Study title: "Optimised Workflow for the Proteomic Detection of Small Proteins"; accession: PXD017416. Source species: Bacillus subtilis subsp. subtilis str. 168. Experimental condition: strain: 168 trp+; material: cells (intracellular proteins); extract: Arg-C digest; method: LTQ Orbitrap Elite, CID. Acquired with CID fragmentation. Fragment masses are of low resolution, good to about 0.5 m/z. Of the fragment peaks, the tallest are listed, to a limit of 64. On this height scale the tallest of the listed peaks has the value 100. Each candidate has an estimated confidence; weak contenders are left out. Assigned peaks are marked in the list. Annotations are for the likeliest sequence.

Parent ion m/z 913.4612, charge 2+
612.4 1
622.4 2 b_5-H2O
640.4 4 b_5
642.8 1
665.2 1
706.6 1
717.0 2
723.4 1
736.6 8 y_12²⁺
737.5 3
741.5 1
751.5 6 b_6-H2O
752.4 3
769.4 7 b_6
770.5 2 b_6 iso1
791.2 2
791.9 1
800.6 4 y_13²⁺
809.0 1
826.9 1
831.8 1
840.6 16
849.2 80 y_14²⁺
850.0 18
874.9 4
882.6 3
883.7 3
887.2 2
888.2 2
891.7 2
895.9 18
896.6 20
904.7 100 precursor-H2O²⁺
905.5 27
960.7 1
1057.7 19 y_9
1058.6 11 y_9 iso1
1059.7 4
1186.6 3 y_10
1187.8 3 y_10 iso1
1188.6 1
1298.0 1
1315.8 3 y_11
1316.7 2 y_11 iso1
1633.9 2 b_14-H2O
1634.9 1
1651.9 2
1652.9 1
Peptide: EPKREEPQQQNTVSR
Match confidence: high
Share of listed intensity explained: 63%
Bonds covered: 6 of 14
Protein match: Cell division protein FtsZ (ftsZ, P17865)
Location: 345-359
Organism: Bacillus subtilis
Observed mass: 1824.908 Da
Order taken from the database: P7-R15